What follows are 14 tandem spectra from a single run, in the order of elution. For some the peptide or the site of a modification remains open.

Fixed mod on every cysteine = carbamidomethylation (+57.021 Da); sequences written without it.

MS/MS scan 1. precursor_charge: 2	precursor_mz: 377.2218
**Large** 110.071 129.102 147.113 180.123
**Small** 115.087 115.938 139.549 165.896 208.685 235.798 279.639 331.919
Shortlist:
- KGNVAHK | 0.40
Interpreted peaks: imm(H) at 110.07, y1-H2O at 129.10, y1 at 147.11

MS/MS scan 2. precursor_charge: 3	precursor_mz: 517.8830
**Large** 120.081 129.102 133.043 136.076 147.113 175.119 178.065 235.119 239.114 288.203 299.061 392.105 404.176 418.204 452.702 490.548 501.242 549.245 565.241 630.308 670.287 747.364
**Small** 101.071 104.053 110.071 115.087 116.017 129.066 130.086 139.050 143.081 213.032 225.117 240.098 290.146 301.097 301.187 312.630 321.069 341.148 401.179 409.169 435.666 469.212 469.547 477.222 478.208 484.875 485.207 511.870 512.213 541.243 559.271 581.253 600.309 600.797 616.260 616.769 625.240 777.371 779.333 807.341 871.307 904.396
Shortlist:
- QQTHM[Oxidation]MDVM[Oxidation]QDR | 0.50
- QQTHMM[Oxidation]DVM[Oxidation]QDR | 0.35
- QQTHM[Oxidation]M[Oxidation]DVMQDR | 0.05
Interpreted peaks (best match): a1 at 101.07, imm(M) at 104.05, imm(H) at 110.07, y1 at 175.12, b2-H2O at 239.11, b2-NH3 at 240.10, y2 at 290.15, b5-H2O²⁺ at 312.63, b3-NH3 at 341.15, y3-NH3 at 401.18, y3 at 418.20, b7-H2O²⁺ at 435.67, b4-H2O at 477.22, b4-NH3 at 478.21, y4-CH4SO at 501.24, p-NH3³⁺ at 512.21, y4 at 565.24, y5-CH4SO at 600.31, b5-NH3 at 625.24, y6 at 779.33, b7-NH3 at 871.31

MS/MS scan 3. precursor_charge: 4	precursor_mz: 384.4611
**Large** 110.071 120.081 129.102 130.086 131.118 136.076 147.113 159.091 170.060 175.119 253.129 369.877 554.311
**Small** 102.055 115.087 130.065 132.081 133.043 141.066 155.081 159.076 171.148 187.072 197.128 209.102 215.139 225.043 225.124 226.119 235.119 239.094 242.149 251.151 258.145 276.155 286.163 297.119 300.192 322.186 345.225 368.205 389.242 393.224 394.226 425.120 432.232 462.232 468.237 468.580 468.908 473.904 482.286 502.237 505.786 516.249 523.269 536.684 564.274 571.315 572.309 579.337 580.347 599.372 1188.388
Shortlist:
- LQADPQRFPHGIR | 0.95
Interpreted peaks: imm(H) at 110.07, imm(F) at 120.08, y1 at 175.12, b2-NH3 at 225.12, b2 at 242.15, y3 at 345.23, y9³⁺ at 369.88, y4 at 482.29, y8²⁺ at 505.79, y9²⁺ at 554.31, y5 at 579.34

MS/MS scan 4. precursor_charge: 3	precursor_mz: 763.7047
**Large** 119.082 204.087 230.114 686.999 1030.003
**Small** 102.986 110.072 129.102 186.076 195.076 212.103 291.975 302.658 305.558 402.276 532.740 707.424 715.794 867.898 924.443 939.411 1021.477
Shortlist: no peptide assigned

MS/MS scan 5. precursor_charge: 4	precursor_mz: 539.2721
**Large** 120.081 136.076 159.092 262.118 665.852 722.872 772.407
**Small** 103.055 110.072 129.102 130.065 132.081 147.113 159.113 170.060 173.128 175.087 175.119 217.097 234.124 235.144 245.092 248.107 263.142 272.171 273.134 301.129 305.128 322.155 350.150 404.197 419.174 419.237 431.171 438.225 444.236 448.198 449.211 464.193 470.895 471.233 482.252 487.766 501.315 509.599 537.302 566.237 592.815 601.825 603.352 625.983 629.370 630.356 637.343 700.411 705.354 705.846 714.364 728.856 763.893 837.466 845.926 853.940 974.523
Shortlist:
- FNWYVNGAEVHHAQTKPR | 0.99
Interpreted peaks: imm(H) at 110.07, imm(F) at 120.08, imm(Y) at 136.08, imm(W) at 159.09, y1 at 175.12, a2 at 234.12, b2-NH3 at 245.09, b2 at 262.12, y2 at 272.17, internal NW-CO at 273.13, internal NW at 301.13, internal WY-CO at 322.16, internal WY at 350.15, y7²⁺ at 419.24, b3-NH3 at 431.17, y12³⁺ at 444.24, b3 at 448.20, internal NWY at 464.19, y13³⁺ at 482.25, y8²⁺ at 487.77, y4 at 501.32, y9²⁺ at 537.30, y10-H2O²⁺ at 592.82, y10²⁺ at 601.83, y5 at 629.37, y11²⁺ at 637.34, y12²⁺ at 665.85, y6 at 700.41, y13-NH3²⁺ at 714.36, y13²⁺ at 722.87, y14-NH3²⁺ at 763.89, y14²⁺ at 772.41, y7 at 837.47, y15²⁺ at 853.94, y8 at 974.52

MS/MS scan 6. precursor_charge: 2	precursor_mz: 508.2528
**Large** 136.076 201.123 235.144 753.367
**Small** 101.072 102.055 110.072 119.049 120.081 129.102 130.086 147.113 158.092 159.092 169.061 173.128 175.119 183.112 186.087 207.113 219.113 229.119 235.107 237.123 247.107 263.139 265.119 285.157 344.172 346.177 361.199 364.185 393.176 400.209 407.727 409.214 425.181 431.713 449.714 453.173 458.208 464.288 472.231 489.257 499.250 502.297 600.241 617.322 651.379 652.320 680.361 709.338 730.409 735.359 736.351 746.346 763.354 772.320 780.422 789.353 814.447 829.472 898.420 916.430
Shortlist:
- VYTYQWR | 0.99
Interpreted peaks: imm(Q) at 101.07, imm(Y) at 136.08, y1-NH3 at 158.09, imm(W) at 159.09, y1 at 175.12, a2 at 235.14, internal YT-CO at 237.12, internal YT-H2O at 247.11, b2 at 263.14, internal YT at 265.12, y2-NH3 at 344.17, b3-H2O at 346.18, y2 at 361.20, b3 at 364.19, internal TYQ at 393.18, y6-H2O²⁺ at 449.71, y3-NH3 at 472.23, y3 at 489.26, p-H2O²⁺ at 499.25, y4 at 652.32, y5-H2O at 735.36, y5 at 753.37, y6-H2O at 898.42, y6 at 916.43

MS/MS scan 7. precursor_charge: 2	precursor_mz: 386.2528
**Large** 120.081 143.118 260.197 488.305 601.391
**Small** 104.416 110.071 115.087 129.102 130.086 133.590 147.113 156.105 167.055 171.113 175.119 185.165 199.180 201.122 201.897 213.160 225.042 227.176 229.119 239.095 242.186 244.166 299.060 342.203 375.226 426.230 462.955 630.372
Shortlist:
- GLILDLK | 0.90
Interpreted peaks: y1-H2O at 129.10, y1-NH3 at 130.09, a2 at 143.12, y1 at 147.11, b2 at 171.11, internal LI-CO at 199.18, internal LD-CO at 201.12, internal LI at 227.18, internal LD at 229.12, y2-H2O at 242.19, y2 at 260.20, internal ILD at 342.20, y3 at 375.23, y4 at 488.31, y5 at 601.39

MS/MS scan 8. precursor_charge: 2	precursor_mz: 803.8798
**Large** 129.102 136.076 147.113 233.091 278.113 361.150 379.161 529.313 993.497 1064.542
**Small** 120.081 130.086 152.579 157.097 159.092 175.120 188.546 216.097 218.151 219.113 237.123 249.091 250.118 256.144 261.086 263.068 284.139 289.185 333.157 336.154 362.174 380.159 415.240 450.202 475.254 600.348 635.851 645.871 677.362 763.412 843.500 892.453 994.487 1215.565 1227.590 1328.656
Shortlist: no confident match

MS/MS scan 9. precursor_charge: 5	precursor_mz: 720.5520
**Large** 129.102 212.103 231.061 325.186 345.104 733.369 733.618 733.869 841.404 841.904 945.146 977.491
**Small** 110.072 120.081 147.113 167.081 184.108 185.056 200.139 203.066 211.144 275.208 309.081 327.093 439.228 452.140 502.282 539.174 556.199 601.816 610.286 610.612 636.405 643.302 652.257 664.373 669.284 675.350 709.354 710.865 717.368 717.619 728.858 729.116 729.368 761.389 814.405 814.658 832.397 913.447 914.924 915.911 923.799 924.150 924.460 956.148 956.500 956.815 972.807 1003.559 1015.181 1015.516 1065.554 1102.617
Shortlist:
- DDNPNLPPLVRPEVDVM[Oxidation]CTAFHDNEATFLKK | 0.99
Interpreted peaks: imm(H) at 110.07, imm(F) at 120.08, y1-H2O at 129.10, y1 at 147.11, a2 at 203.07, b2 at 231.06, y2 at 275.21, internal PNL at 325.19, b3-H2O at 327.09, b3 at 345.10, internal NPNL at 439.23, b5-NH3 at 539.17, b5 at 556.20, y10²⁺ at 601.82, y15³⁺ at 610.29, y5 at 636.41, y16³⁺ at 643.30, b6-NH3 at 652.26, b6 at 669.28, y11²⁺ at 675.35, y12²⁺ at 710.87, b13²⁺ at 729.37, y13²⁺ at 761.39, y14-H2O²⁺ at 832.40, y14²⁺ at 841.40, y14²⁺+i at 841.90, y15²⁺ at 914.92, y24³⁺ at 945.15, y25³⁺ at 977.49, y26³⁺ at 1015.18, y26³⁺+i at 1015.52, y9 at 1065.55

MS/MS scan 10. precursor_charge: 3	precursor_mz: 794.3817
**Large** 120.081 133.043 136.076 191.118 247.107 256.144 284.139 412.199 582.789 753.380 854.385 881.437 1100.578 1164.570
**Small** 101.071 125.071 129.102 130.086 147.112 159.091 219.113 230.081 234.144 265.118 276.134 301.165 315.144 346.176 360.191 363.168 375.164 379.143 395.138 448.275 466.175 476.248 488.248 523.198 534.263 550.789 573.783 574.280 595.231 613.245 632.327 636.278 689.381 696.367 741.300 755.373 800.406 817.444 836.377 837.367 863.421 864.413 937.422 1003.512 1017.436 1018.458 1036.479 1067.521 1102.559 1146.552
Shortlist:
- AFCSFQIYTVPWQGTM[Oxidation]TLSK | 0.99
Interpreted peaks: imm(Q) at 101.07, imm(F) at 120.08, y1-H2O at 129.10, y1-NH3 at 130.09, imm(C(cam)) at 133.04, imm(Y) at 136.08, y1 at 147.11, imm(W) at 159.09, a2 at 191.12, b2 at 219.11, y2 at 234.14, internal YT-H2O at 247.11, internal PW-CO at 256.14, internal YT at 265.12, internal FQ at 276.13, internal PW at 284.14, internal WQ at 315.14, internal SFQ at 363.17, b3 at 379.14, internal FCS at 395.14, internal PWQ at 412.20, y4 at 448.28, b4 at 466.18, internal SFQI at 476.25, internal CSFQ at 523.20, y9²⁺ at 534.26, y10-CH4SO²⁺ at 550.79, y10-H2O²⁺ at 573.78, y10-NH3²⁺ at 574.28, y10²⁺ at 582.79, b5-H2O at 595.23, b5 at 613.25, y11²⁺ at 632.33, y7-CH4SO at 689.38, b6 at 741.30, y7 at 753.38, y13-H2O²⁺ at 755.37, y8-CH4SO at 817.44, b7-H2O at 836.38, b7-NH3 at 837.37, b7 at 854.39, y8-H2O at 863.42, y8-NH3 at 864.41, y8 at 881.44, y9-CH4SO at 1003.51, y9 at 1067.52, y10-CH4SO at 1100.58, y10-H2O at 1146.55, y10 at 1164.57

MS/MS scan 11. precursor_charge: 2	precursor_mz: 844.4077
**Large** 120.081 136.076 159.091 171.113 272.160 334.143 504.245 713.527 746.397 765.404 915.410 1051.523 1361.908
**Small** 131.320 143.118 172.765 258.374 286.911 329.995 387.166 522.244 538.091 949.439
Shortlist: none found

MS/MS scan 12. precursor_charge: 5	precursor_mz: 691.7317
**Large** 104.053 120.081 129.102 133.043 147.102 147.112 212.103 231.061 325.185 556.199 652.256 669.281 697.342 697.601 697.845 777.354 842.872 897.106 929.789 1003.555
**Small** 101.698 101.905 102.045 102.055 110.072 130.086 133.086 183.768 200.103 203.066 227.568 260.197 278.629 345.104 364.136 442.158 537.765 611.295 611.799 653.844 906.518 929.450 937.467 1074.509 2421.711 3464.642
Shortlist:
- DDNPNLPPLVRPEVDVMCTAFHDNEATFLK | 0.90
Interpreted peaks: imm(E) at 102.06, imm(M) at 104.05, imm(H) at 110.07, imm(F) at 120.08, y1-H2O at 129.10, y1-NH3 at 130.09, imm(C(cam)) at 133.04, y1 at 147.11, a2 at 203.07, internal NP at 212.10, b2 at 231.06, y2 at 260.20, internal PNL at 325.19, b3 at 345.10, b4 at 442.16, y9²⁺ at 537.77, b5 at 556.20, y10²⁺ at 611.30, y10²⁺+i at 611.80, b6-NH3 at 652.26, b6 at 669.28, y12²⁺ at 697.34, y13²⁺ at 777.35, y14²⁺ at 842.87, y23³⁺ at 897.11, y24³⁺ at 929.45, y8 at 937.47, y9 at 1074.51

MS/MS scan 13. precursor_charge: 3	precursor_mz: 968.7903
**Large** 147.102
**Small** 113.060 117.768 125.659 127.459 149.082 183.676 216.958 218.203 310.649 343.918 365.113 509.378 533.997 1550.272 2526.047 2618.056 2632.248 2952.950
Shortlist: unidentified

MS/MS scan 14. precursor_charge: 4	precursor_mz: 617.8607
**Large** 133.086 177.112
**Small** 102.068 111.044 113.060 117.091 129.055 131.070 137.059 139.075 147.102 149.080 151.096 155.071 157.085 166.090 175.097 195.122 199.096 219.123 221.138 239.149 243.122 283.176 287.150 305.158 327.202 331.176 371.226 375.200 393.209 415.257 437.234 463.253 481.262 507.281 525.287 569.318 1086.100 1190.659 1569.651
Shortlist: no confident match

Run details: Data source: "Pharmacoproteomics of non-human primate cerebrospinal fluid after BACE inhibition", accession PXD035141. The sample was sourced from Macaca mulatta. Sample details: material: cerebrospinal fluid. The digesting enzyme was trypsin. The spectra come from Q Exactive, and fragmentation was by HCD.